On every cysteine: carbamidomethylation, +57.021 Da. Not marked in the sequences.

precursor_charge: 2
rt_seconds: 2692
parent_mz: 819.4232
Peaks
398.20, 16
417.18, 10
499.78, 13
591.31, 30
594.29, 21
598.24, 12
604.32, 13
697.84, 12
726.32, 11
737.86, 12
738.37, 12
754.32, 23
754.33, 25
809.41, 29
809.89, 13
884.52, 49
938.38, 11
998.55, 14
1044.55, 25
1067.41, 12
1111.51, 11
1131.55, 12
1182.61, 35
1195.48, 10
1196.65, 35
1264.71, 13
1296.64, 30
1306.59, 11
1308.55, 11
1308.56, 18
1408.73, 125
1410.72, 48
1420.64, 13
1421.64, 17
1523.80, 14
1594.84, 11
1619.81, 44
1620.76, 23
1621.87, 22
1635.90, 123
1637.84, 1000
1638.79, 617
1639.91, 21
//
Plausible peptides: {"DIIDHCPSLEIIGR": "fairly high, 90%"}
Elemental formula: C70H116N20O23S; Mass error: +4.6 ppm; Bond coverage: 4 of 13; Neutral mass: 1636.832 Da; Residues whose order the peaks leave open: D1-I3, P7-R14
Annotation: y8 (884.52) | y9 +C (1044.55) | y10(2+) +H (591.31) | y11 +D (1296.64) | b5 (594.29) | b6 +C (754.32) | b7-H2O(2+) (417.18) | a6 (726.32) | precursor (1637.84)

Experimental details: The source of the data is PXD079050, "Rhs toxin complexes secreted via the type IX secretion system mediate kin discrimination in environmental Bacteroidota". The sample was sourced from Chryseobacterium nematophagum. Sample conditions: material: culture supernatant (secreted proteins); time: overnight culture; extract: TCA precipitation. Digestion was done with trypsin. These spectra were measured on timsTOF HT.